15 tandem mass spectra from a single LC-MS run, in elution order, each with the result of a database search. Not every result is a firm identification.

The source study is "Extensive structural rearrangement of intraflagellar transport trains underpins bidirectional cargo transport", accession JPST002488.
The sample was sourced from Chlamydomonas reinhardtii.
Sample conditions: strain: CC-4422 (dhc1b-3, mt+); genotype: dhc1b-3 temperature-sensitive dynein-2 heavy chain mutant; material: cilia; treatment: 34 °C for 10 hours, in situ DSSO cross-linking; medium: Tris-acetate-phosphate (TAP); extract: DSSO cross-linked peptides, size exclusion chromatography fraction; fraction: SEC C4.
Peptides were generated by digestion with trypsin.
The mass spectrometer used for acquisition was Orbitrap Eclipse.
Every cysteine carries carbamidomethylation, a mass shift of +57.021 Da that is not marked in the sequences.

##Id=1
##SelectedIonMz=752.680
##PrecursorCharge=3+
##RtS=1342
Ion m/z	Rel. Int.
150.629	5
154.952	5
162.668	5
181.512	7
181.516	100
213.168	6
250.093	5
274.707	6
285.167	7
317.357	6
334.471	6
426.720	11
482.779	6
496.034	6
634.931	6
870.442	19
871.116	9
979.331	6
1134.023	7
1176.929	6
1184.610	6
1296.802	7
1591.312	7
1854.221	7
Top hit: unknown
Precursor neutral mass: 2255.018 Da

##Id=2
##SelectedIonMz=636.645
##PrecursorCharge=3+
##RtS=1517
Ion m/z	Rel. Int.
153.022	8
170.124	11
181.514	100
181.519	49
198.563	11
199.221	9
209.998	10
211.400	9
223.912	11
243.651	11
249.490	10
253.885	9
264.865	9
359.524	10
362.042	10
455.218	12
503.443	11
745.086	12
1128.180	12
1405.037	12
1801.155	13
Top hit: no reliable match
Precursor neutral mass: 1906.913 Da

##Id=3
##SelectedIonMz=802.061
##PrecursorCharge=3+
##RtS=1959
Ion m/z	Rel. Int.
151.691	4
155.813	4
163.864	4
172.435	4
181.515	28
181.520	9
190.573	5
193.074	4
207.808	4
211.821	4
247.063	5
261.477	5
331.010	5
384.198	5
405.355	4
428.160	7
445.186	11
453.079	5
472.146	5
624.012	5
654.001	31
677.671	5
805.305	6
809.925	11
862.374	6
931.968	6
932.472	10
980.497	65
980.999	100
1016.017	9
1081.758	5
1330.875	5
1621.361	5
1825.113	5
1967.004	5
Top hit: GGMQAPPQGPNLTASTPHESGLTR
ID confidence: low, 60%
Precursor neutral mass: 2403.161 Da
Annotation: y19(2+) 13C (980.999), y19(2+) (980.497), b5 (445.186), y18(2+) 13C (932.472), y20(2+) (1016.017), b5-NH3 (428.160), y18(2+) (931.968)

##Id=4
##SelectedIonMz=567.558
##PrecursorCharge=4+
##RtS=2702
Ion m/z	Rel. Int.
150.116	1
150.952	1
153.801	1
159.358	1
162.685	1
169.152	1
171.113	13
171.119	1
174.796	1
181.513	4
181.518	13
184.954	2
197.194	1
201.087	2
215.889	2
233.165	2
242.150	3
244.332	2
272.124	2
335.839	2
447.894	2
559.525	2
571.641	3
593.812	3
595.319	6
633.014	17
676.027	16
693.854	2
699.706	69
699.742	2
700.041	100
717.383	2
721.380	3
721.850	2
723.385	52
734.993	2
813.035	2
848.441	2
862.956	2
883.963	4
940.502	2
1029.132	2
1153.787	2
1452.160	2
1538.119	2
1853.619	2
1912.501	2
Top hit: VAAELAAVRAENEALREGLER
ID confidence: fairly high, 90%
Calculated mass: 2266.2030 Da
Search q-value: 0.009
Precursor neutral mass: 2266.203 Da
Residues the ladder does not order: A7-R9, A10-E11, N12-R21
Annotation: y19(3+) 13C (700.041), y19(3+) (699.706), y20(3+) (723.385), y17(3+) (633.014), y18(3+) (676.027), b2 (171.113), y16(3+) (595.319), y16-NH3(2+) (883.963), y10(2+) (593.812), y15(3+) (571.641), b3 (242.150), AE internal (201.087), y17-NH3(2+) (940.502), y12(2+) (693.854), y15-NH3(2+) (848.441), AAE internal (272.124)

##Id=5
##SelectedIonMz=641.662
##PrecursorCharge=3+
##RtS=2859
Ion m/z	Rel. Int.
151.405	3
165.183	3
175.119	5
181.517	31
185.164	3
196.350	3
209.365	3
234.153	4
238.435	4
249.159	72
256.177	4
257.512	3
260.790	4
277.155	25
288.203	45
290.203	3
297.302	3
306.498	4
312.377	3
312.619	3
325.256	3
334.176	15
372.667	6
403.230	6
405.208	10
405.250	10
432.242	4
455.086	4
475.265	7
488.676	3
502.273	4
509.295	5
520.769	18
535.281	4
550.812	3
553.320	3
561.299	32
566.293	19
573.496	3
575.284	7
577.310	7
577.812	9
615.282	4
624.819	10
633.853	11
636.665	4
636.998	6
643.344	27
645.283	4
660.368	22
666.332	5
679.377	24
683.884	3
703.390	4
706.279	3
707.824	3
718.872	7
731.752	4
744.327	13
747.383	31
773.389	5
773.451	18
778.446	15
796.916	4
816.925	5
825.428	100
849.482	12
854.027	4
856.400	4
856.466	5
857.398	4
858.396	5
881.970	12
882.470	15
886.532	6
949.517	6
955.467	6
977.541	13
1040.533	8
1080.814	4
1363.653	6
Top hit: none found
Precursor neutral mass: 1921.964 Da

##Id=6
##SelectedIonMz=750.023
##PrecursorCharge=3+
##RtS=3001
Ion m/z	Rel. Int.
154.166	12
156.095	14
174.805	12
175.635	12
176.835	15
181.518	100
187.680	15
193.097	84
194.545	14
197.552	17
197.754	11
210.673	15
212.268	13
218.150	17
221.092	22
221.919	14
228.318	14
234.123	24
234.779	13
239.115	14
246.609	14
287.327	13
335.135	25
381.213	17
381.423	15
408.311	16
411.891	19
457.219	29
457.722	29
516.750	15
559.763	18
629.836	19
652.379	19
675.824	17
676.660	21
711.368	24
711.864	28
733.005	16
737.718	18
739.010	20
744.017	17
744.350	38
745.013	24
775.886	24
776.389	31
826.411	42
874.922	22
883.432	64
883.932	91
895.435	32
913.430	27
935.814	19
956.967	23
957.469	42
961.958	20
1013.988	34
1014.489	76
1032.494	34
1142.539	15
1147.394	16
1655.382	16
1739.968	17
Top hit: unassigned
Precursor neutral mass: 2247.047 Da

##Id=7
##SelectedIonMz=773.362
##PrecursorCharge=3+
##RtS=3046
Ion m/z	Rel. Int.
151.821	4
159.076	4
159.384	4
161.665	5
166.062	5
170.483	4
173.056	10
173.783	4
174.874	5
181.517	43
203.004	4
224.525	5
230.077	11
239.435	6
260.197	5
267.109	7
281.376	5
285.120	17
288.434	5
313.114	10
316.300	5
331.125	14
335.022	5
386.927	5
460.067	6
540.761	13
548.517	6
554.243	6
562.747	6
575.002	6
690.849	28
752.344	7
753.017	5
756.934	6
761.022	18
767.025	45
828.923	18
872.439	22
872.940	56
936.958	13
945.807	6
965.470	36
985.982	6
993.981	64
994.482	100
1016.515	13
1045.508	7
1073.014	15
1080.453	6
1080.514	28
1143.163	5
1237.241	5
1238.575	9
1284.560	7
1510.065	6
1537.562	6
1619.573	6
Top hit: no confident match
Precursor neutral mass: 2317.064 Da

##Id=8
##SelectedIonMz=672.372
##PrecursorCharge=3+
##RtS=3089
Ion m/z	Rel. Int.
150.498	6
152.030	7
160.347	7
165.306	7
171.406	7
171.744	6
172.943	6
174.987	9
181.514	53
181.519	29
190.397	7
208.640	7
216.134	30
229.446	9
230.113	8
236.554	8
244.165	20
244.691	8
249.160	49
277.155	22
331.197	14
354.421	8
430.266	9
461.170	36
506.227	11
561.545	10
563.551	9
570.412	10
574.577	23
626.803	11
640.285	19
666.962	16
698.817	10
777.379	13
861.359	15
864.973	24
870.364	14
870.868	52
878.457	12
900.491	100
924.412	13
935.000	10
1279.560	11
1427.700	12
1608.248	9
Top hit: SKAEEDRIITQELELLK
ID confidence: medium, 75%
Precursor neutral mass: 2014.094 Da
Annotation: y15(2+) (900.491), b2 (216.134), y14(2+) (864.973), b15(2+) (878.457), b16(2+) (935.000)

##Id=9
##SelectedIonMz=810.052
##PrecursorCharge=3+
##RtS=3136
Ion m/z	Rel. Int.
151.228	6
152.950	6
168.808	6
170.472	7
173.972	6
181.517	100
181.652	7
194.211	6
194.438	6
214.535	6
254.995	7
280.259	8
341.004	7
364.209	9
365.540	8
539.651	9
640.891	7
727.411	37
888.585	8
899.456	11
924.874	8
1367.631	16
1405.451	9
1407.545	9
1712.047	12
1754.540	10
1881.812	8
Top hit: EVVFDRNYEDVYGDPGSPLTR
ID confidence: low, 60%
Precursor neutral mass: 2427.134 Da
Annotation: y7 (727.411), y9 (899.456), y7(2+) (364.209)

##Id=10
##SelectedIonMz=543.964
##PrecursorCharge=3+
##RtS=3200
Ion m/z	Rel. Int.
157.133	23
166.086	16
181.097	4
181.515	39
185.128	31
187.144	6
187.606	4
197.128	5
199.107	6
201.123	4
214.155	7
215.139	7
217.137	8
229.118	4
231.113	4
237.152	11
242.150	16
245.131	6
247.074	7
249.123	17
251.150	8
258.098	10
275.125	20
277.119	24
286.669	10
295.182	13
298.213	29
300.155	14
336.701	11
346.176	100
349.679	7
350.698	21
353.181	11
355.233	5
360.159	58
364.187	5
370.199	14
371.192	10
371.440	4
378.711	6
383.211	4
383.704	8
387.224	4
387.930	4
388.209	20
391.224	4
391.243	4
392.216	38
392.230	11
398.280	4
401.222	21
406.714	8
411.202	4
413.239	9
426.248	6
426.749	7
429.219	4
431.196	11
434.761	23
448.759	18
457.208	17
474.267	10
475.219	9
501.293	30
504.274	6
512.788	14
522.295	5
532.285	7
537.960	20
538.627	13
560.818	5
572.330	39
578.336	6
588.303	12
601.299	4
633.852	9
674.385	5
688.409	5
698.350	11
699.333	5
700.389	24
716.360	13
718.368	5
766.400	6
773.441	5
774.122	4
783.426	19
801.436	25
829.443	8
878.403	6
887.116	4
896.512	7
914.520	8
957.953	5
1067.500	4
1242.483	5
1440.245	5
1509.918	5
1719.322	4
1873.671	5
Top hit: no peptide assigned
Precursor neutral mass: 1628.870 Da

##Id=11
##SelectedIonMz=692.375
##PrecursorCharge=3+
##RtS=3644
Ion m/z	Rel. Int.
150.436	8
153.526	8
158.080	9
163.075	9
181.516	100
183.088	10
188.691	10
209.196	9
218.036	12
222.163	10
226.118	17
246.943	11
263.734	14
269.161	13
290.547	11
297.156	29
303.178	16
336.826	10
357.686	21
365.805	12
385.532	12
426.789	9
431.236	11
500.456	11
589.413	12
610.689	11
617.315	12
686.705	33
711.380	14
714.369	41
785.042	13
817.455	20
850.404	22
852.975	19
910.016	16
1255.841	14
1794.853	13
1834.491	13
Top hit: unidentified
Precursor neutral mass: 2074.103 Da
Some peaks fit a peptide that may have been co-isolated: AGPAPAAGADAFEM[Oxidation]SPWGAAGR (3+), giving b3 (226.118), b4 (297.156), y3 (303.178), y5 (431.236), y6 (617.315), y7 (714.369), b11 (850.404)

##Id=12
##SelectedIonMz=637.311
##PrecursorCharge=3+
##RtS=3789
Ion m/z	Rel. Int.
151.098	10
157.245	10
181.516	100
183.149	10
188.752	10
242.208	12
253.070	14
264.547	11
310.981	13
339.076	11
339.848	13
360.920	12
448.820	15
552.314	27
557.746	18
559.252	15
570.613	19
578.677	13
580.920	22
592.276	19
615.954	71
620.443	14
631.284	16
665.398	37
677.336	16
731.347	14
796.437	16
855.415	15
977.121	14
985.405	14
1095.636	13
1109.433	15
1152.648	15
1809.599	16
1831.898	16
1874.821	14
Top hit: VAM[Oxidation]ENNDPNLMLTLYR
ID confidence: low, 60%
Precursor neutral mass: 1908.911 Da
Annotation: y5 (665.398), y4 (552.314), y6 (796.437)

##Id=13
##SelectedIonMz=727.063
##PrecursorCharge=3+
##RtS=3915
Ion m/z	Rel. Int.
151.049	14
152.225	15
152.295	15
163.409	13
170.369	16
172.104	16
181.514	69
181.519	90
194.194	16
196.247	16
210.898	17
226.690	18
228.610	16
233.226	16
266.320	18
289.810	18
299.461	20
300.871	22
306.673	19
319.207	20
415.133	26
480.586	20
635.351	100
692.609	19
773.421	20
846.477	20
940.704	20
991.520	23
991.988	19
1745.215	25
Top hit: YKIDVQVTQLENLPYSIR
ID confidence: low, 60%
Precursor neutral mass: 2178.167 Da
Annotation: y5 (635.351), y8 (991.520), b7 (846.477)

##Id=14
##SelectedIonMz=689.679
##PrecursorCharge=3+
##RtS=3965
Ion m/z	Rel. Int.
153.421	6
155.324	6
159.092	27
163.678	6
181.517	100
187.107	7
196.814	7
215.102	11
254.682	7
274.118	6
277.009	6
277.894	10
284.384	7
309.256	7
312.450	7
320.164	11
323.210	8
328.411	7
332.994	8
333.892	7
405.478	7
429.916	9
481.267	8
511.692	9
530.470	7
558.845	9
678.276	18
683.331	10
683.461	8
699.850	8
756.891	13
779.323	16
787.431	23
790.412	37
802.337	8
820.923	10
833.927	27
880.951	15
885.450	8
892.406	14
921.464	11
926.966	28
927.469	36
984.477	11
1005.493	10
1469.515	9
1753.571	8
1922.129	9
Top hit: no reliable match
Precursor neutral mass: 2066.015 Da

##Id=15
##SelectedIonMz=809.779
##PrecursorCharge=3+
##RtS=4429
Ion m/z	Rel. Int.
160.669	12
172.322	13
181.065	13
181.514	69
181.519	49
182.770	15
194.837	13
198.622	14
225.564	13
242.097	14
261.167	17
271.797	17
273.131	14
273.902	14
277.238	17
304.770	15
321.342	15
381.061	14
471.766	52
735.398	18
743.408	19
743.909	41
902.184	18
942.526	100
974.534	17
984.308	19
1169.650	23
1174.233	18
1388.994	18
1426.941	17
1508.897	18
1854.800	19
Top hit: AKELQQLYNGLNLPLLTVDER
ID confidence: low, 60%
Precursor neutral mass: 2426.315 Da
Annotation: y8 (942.526), y8(2+) (471.766), y10 (1169.650), b13(2+) (743.408), b8 (974.534)